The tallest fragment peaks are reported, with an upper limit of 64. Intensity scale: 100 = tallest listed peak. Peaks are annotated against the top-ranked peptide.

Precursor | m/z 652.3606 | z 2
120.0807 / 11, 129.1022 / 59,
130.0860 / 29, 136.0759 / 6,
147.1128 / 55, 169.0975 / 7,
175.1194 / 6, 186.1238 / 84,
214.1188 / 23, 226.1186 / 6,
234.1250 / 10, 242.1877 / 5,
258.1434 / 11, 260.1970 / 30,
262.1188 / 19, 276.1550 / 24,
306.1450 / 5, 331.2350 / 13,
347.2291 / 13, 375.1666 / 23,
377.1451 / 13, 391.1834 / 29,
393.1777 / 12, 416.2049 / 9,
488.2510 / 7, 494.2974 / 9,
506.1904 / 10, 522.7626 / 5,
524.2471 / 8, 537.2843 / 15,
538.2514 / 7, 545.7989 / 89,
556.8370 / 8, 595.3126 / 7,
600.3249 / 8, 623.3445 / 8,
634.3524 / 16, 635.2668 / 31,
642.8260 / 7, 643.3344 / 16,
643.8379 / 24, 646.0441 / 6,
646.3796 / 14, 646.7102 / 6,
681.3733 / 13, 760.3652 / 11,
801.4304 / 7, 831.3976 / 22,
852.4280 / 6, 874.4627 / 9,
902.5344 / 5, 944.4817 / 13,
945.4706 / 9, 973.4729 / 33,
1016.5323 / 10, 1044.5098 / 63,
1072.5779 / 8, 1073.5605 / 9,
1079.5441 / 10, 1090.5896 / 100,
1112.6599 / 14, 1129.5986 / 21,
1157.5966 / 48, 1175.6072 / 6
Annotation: {"129.1022": "y1-H2O", "130.0860": "y1-NH3", "136.0759": "immonium Y", "147.1128": "y1", "186.1238": "a2", "214.1188": "b2", "242.1877": "y2-H2O", "260.1970": "y2", "331.2350": "y3", "522.7626": "b9++", "537.2843": "y9-NH3++", "545.7989": "y9++", "623.3445": "y5", "643.8379": "precursor-NH3++", "681.3733": "b6", "760.3652": "internal PVRDYE", "973.4729": "b8", "1044.5098": "b9", "1072.5779": "y9-H2O", "1073.5605": "y9-NH3", "1090.5896": "y9", "1129.5986": "a10", "1157.5966": "b10"}
Peptide call: NVPVRDYEALK, probability 90%
Modified residues: none; Precursor mass error: +10.3 ppm; Explained intensity: 61%; Backbone bonds with an ion: 5 of 10; Protein match: GH3 auxin-responsive promoter (Celly_1347, F0RHD3); Observed mass: 1302.707 Da; Order not fixed by the main ion series: N1-V2, P3-D6, Y7-E8

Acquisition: Species listed for the study: Cellulophaga lytica and Pseudosulfitobacter pseudonitzschiae. Experimental condition: material: cells from agar colonies; medium: RMAR agar (1.2% agar). Digested with trypsin. MS2 spectra: HCD, acquired on Orbitrap Exploris 480.